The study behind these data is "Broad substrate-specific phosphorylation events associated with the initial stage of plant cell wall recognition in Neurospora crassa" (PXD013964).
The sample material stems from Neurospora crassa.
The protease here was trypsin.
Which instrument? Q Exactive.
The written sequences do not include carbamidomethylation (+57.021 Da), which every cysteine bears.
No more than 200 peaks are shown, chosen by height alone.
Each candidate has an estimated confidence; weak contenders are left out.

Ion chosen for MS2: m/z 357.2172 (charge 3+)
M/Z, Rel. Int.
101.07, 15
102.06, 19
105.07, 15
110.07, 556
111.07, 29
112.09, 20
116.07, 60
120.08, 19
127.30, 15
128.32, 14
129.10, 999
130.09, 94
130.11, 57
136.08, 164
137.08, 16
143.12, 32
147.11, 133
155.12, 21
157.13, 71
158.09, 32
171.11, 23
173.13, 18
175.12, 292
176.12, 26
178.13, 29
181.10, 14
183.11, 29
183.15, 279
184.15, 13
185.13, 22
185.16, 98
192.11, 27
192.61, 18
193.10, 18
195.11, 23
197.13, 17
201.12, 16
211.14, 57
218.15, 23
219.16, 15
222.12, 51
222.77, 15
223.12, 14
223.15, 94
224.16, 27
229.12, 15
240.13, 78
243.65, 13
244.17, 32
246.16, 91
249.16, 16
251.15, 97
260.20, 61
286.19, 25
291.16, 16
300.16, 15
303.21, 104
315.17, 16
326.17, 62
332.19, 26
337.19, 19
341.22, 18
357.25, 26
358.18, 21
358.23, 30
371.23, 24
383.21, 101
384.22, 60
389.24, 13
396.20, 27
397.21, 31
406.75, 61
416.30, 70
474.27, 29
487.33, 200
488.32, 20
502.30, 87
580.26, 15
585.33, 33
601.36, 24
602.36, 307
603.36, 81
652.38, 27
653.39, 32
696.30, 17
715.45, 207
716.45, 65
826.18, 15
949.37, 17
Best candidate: EKPLDALKR
Estimated probability: 99%
Cleavages seen: 7 of 8; From protein: Dehydrogenase FUB6 (mig-4, Q7S2T5); Precursor neutral mass: 1068.630 Da
Assigned peaks:
* 175.12 = y1 +R
* 303.21 = y2 +K
* 416.30 = y3 +L
* 487.33 = y4 +A
* 244.17 = y4²⁺
* 602.36 = y5 +D
* 715.45 = y6 +L
* 406.75 = y7²⁺ +P
* 158.09 = y1-NH3
* 286.19 = y2-NH3
* 585.33 = y5-NH3
* 240.13 = b2-H2O
* 337.19 = b3-H2O
* 102.06 = a1
* 300.16 = internal LDA
* 326.17 = internal PLD
* 397.21 = internal PLDA
* 112.09 = imm(R-NH3)
* 176.12 = y1 iso1
* 716.45 = y6 iso1